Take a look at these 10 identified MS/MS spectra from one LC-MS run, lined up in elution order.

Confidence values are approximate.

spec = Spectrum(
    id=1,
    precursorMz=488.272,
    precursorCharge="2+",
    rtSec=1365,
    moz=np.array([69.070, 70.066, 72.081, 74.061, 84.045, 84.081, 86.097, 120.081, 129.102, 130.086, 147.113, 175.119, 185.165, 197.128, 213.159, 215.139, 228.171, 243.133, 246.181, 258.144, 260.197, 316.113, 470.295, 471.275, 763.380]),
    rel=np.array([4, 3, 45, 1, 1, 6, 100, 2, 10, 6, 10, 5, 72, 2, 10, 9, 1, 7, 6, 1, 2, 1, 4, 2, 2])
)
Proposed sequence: VITSDEALK [very likely, 90%]
Peak identities: 72.081 immonium V, 74.061 immonium T, 84.045 immonium E-H2O, 84.081 immonium K-NH3, 86.097 immonium L/I, 129.102 y1-H2O, 130.086 y1-NH3, 147.113 y1, 185.165 a2, 197.128 internal IT-H2O, 213.159 b2, 215.139 internal IT, 260.197 y2, 316.113 internal DEA, 763.380 y7

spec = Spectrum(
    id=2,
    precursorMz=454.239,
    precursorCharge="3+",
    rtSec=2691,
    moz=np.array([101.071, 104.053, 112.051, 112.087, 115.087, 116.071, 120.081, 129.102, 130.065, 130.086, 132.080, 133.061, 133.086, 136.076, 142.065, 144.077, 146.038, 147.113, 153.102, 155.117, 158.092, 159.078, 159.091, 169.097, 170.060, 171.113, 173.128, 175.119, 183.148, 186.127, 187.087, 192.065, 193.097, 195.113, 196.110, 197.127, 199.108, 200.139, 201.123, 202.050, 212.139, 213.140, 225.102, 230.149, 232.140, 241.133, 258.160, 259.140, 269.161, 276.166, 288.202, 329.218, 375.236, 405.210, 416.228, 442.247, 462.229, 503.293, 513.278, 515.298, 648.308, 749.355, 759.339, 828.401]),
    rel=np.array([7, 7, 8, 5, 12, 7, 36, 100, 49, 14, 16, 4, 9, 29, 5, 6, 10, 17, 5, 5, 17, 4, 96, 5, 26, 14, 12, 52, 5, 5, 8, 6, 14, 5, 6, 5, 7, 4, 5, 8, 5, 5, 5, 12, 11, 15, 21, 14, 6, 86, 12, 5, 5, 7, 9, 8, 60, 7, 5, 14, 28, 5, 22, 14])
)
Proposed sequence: TKWVPTWGETR [near certain, 99%]
Peak identities: 112.087 immonium R-NH3, 158.092 y1-NH3, 159.091 immonium W, 171.113 internal PT-CO, 175.119 y1, 197.127 internal VP, 199.108 internal PT, 212.139 b2-H2O, 230.149 b2, 259.140 y2-NH3, 276.166 y2, 405.210 y3, 416.228 b3, 462.229 y4, 515.298 b4, 648.308 y5, 749.355 y6, 828.401 y7-H2O

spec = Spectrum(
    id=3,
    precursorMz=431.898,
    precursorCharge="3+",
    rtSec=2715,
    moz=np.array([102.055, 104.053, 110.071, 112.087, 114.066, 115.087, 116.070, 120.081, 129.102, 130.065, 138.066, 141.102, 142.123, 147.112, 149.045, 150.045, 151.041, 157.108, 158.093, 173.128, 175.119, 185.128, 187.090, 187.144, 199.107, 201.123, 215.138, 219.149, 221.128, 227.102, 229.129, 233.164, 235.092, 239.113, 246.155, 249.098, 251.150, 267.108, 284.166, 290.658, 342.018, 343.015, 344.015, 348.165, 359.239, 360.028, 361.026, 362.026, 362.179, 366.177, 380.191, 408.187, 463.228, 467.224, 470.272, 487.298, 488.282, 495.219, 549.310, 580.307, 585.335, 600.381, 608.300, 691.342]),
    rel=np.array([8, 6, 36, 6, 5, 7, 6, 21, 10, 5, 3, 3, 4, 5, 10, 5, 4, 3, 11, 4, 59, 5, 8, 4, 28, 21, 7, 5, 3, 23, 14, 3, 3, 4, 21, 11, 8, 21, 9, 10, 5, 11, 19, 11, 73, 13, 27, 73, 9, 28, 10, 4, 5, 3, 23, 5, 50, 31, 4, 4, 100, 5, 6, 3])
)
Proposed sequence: DIHELTPEIAR [near certain, 99%]
Peak identities: 102.055 immonium E, 110.071 immonium H, 112.087 immonium R-NH3, 157.108 y1-H2O, 158.093 y1-NH3, 175.119 y1, 185.128 internal IA, 187.144 internal LT-CO, 199.107 internal TP, 201.123 a2, 215.138 internal LT, 227.102 internal PE, 229.129 y2-NH3, 239.113 internal HE-CO, 246.155 y2, 249.098 internal HE-H2O, 251.150 internal IH, 267.108 internal HE, 284.166 y5-H2O++, 348.165 b3-H2O, 359.239 y3, 362.179 internal IHE-H2O, 366.177 b3, 380.191 internal IHE, 467.224 a4, 470.272 y4-H2O, 488.282 y4, 495.219 b4, 580.307 a5, 585.335 y5, 608.300 b5, 691.342 b6-H2O

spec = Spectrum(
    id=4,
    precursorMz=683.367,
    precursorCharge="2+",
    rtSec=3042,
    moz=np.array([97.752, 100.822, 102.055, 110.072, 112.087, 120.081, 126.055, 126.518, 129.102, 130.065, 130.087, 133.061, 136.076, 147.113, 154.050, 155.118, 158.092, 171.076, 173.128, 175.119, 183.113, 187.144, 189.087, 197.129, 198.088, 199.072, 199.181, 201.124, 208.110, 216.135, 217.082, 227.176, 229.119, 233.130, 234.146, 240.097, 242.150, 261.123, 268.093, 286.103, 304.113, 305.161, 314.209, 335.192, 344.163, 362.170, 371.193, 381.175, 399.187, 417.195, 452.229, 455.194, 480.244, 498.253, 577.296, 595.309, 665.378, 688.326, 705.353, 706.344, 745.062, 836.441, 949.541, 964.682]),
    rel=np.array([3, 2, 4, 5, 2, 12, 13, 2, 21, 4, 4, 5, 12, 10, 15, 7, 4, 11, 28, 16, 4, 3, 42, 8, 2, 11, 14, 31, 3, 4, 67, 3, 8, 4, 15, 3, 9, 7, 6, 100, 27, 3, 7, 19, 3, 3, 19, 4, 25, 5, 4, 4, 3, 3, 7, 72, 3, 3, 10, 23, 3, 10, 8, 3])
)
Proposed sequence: SESIIIQPYTSK [near certain, 99%]
Peak identities: 102.055 immonium E, 129.102 y1-H2O, 130.087 y1-NH3, 136.076 immonium Y, 147.113 y1, 173.128 internal SI-CO, 183.113 internal SI-H2O, 189.087 a2, 199.072 b2-H2O, 199.181 internal II-CO, 201.124 internal SI, 216.135 y2-H2O, 217.082 b2, 227.176 internal II, 233.130 internal PY-CO, 234.146 y2, 242.150 internal IQ, 261.123 internal PY, 286.103 b3-H2O, 304.113 b3, 314.209 internal SII, 335.192 y3, 344.163 internal PYT-H2O, 362.170 internal PYT, 399.187 b4-H2O, 417.195 b4, 480.244 y4-H2O, 498.253 y4, 577.296 y5-H2O, 595.309 y5, 705.353 y6-H2O, 706.344 y6-NH3, 836.441 y7, 949.541 y8

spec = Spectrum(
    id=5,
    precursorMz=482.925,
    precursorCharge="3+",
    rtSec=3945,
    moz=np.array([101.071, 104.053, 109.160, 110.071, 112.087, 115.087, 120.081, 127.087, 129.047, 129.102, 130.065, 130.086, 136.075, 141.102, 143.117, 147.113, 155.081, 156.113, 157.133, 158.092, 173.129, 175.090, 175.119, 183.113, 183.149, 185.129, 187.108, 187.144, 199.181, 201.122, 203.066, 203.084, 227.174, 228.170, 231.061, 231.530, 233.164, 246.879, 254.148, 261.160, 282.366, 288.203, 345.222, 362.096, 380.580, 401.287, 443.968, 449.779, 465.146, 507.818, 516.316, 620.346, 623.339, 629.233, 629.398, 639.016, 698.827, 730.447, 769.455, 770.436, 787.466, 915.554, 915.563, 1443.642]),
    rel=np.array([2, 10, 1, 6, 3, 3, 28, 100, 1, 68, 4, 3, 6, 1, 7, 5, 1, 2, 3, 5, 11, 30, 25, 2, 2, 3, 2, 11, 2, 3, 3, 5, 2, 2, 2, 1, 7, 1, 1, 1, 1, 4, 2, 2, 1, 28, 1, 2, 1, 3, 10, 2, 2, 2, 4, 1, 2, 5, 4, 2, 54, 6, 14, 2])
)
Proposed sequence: AMDDVKGTIDLLR [near certain, 99%]
Peak identities: 104.053 immonium M, 112.087 immonium R-NH3, 158.092 y1-NH3, 175.090 a2, 175.119 y1, 203.084 b2, 288.203 y2, 401.287 y3, 507.818 y9++, 516.316 y4, 629.398 y5, 730.447 y6, 769.455 y7-H2O, 770.436 y7-NH3, 787.466 y7, 915.563 y8

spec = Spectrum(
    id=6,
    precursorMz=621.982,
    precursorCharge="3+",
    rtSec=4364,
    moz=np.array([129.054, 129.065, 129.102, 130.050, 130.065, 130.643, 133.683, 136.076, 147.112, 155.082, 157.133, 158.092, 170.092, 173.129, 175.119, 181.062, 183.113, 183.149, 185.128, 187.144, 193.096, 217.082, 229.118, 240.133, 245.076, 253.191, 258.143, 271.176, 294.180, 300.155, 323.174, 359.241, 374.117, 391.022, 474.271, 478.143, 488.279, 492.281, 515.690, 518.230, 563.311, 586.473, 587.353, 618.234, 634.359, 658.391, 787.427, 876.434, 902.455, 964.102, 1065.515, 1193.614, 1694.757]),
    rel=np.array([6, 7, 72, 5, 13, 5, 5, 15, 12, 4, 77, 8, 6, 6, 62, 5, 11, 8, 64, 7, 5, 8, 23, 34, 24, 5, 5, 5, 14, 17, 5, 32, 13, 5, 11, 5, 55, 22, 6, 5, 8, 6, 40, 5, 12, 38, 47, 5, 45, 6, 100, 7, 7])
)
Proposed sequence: IALDEEKYDEAVEALR [near certain, 99%]
Peak identities: 136.076 immonium Y, 157.133 a2, 158.092 y1-NH3, 175.119 y1, 185.128 b2, 217.082 internal DE-CO, 229.118 internal LD, 240.133 internal EK-H2O, 245.076 internal DE, 258.143 internal EK, 271.176 y2-NH3, 294.180 y5++, 300.155 internal ALD, 359.241 y3, 374.117 internal DEE, 488.279 y4, 587.353 y5, 658.391 y6, 787.427 y7, 902.455 y8, 1065.515 y9, 1193.614 y10

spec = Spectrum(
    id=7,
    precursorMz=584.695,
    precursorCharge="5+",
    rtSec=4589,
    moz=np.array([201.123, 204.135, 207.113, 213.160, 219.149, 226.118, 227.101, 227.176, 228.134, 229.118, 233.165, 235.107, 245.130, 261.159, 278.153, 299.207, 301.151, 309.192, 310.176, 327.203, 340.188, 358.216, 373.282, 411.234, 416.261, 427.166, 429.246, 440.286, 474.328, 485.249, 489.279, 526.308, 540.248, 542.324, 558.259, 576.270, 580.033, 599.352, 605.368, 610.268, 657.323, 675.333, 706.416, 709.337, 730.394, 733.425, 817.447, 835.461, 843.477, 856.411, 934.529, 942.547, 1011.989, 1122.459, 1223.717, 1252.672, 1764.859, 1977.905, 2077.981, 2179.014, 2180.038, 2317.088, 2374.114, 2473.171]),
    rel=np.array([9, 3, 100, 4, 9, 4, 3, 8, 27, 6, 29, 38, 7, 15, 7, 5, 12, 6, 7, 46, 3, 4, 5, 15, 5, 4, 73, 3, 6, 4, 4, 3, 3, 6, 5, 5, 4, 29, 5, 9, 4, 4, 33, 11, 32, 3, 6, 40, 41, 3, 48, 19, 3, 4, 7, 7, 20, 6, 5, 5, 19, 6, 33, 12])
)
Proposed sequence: SVLFVGHGSRDPEGNDQIREFISTMK [very likely, 90%]
Peak identities: 278.153 y2, 429.246 b4-H2O, 1252.672 y10, 1764.859 y15, 2180.038 y19, 2317.088 y20, 2374.114 y21, 2473.171 y22
Likely also present: NLVLMGLPGAGK [z=2] - 204.135 y2, 228.134 b2, 327.203 b3, 440.286 b4, 599.352 y7, 730.394 y8, 843.477 y9, 942.547 y10

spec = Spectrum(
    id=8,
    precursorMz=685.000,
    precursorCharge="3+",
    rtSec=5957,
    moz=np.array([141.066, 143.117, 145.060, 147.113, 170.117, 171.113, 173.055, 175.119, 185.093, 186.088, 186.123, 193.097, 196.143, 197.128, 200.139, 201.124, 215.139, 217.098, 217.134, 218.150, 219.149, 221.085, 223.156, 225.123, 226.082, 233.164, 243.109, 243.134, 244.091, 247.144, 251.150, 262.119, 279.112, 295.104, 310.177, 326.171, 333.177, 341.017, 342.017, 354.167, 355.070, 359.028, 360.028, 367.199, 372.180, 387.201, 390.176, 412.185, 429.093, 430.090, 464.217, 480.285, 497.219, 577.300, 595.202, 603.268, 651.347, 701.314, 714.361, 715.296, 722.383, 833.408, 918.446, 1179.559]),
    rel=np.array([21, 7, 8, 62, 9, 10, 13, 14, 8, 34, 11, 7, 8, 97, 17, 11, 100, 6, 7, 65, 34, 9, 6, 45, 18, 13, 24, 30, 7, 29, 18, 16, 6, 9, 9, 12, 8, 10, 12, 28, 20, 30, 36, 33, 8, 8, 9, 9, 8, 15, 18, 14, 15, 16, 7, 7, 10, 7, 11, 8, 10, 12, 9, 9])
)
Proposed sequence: ELELFNQFNGFHIMDAK [near certain, 99%]
Peak identities: 147.113 y1, 200.139 y2-H2O, 201.124 y2-NH3, 215.139 a2, 218.150 y2, 225.123 b2-H2O, 243.134 b2, 333.177 y3, 354.167 b3-H2O, 372.180 b3, 390.176 internal FNQ, 464.217 y4, 497.219 internal HIMD, 577.300 y5, 714.361 y6, 918.446 y8, 1179.559 y10

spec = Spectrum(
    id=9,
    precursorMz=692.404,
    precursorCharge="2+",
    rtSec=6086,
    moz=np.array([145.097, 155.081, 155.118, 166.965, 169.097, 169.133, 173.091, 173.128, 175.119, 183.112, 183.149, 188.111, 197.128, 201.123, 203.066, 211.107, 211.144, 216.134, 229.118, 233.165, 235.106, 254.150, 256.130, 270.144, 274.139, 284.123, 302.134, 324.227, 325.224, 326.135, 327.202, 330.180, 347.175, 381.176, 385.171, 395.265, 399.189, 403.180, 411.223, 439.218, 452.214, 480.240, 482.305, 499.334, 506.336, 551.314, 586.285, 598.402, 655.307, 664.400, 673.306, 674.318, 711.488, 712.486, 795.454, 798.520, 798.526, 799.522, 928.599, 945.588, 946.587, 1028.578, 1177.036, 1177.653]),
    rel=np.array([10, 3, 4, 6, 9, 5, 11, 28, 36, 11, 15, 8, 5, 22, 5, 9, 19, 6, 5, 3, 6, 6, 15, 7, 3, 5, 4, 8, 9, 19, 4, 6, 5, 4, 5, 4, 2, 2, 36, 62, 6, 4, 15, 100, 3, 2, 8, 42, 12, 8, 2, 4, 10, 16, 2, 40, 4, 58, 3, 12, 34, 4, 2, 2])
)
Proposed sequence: (-17.03)-QVDLFSLVPVKR [near certain, 99%]
Peak identities: 169.133 internal VP-CO, 173.128 internal SL-CO, 175.119 y1, 183.112 a2, 197.128 internal VP, 201.123 internal SL, 211.107 b2, 229.118 internal DL, 235.106 internal FS, 325.224 internal PVK, 326.135 b3, 411.223 a4, 439.218 b4, 482.305 y4-NH3, 499.334 y4, 586.285 b5, 598.402 y5, 655.307 b6-H2O, 711.488 y6, 798.520 y7, 945.588 y8

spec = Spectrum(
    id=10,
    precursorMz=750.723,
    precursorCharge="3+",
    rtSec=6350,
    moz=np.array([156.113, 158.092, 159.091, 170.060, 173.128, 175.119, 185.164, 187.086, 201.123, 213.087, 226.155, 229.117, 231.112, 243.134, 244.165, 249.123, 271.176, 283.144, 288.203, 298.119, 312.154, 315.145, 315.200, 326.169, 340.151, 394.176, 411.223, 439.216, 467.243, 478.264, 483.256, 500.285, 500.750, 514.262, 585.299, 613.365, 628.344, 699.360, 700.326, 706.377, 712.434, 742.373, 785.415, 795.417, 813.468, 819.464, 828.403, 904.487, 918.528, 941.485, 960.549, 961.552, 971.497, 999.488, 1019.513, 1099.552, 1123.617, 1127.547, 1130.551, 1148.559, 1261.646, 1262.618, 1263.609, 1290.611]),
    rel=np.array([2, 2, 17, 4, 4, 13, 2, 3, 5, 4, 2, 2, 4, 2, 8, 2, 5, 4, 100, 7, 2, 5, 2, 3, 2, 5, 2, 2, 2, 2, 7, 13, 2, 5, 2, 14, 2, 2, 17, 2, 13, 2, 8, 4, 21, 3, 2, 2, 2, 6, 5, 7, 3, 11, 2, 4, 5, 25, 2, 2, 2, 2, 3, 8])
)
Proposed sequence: ADLERDIWQYFTVLPDIR [near certain, 99%]
Peak identities: 158.092 y1-NH3, 159.091 immonium W, 173.128 internal TV-CO, 175.119 y1, 201.123 internal TV, 213.087 internal PD, 229.117 internal DL, 231.112 internal FT-H2O, 243.134 internal LE, 249.123 internal FT, 271.176 y2-NH3, 288.203 y2, 315.145 internal WQ, 326.169 internal LPD, 483.256 y4-NH3, 500.285 y4, 514.262 internal DLER, 585.299 b5, 613.365 y5, 700.326 b6, 712.434 y6, 960.549 y8, 971.497 a8, 999.488 b8, 1099.552 a9, 1123.617 y9, 1127.547 b9, 1262.618 a10, 1290.611 b10

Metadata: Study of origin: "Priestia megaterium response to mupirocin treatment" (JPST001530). Source organism: Priestia megaterium NBRC 15308 = ATCC 14581. Sample conditions: strain: NBRC 15308 (ATCC 14581). Digestion enzyme: trypsin. Which instrument? Q Exactive.